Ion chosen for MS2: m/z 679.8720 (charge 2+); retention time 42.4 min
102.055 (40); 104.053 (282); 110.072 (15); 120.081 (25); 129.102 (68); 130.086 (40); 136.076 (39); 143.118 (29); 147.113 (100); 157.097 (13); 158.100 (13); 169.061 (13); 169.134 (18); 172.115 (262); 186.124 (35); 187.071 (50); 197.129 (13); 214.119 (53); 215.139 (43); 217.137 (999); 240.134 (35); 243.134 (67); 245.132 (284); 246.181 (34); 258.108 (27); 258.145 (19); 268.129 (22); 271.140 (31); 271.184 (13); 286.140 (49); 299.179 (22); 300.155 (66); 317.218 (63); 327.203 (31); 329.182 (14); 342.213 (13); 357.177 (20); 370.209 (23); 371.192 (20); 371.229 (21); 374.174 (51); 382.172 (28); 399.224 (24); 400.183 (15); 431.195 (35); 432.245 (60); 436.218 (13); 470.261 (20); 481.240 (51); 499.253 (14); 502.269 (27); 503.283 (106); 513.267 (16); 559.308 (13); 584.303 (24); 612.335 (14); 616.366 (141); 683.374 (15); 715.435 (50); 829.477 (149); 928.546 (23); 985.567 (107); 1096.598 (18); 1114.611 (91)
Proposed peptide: MLEGVNVLADAVK (very strong)
Mods: none; Monoisotopic mass: 1357.7275 Da; Share of listed intensity explained: 81%; From protein: Chaperonin GroEL (groL1, B6ENX0); Taxon: Aliivibrio salmonicida; Order taken from the database: M1-L2
Fragment assignments: y1 +K 147.113 | y2 +V 246.181 | y3 +A 317.218 | y4 +D 432.245 | y5 +A 503.283 | y6 +L 616.366 | y7 +V 715.435 | y8 +N 829.477 | y9 +V 928.546 | y10 +G 985.567 | y11 +E 1114.611 | b2 +ML 245.132 | b3 +E 374.174 | b4 +G 431.195 | y1-H2O 129.102 | y1-NH3 130.086 | y11-H2O 1096.598 | a2 217.137 | internal-GV 157.097 | internal-EG-H2O 169.061 | internal-VN-CO 186.124 | internal-EG 187.071 | internal-VN 214.119 | internal-LE-CO 215.139 | internal-LE 243.134 | internal-ADA 258.108 | internal-EGV-H2O 268.129 | internal-GVN 271.140 | internal-EGV 286.140 | internal-LEG 300.155 | internal-NVL 327.203 | internal-ADAV 357.177 | internal-GVNV 370.209 | internal-LADA 371.192 | internal-LEGV 399.224 | internal-EGVN 400.183 | imm(E) 102.055 | imm(M) 104.053

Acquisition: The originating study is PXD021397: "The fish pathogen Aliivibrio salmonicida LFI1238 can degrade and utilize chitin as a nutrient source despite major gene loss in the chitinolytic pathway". The sample was taken from Aliivibrio salmonicida LFI1238. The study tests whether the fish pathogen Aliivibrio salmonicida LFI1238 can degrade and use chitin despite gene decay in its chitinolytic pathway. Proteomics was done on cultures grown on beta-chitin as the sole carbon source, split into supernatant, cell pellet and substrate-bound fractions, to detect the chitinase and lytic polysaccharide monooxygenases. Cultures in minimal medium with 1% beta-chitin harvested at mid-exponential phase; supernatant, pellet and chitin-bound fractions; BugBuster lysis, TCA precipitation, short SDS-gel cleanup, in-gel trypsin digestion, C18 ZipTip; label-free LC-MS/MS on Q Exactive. The sample: strain: LFI1238; medium: minimal medium with 1% beta-chitin as sole carbon source; time: mid-exponential phase. Proteolysis: trypsin. The mass spectrometer used was Q Exactive, with HCD as the fragmentation method.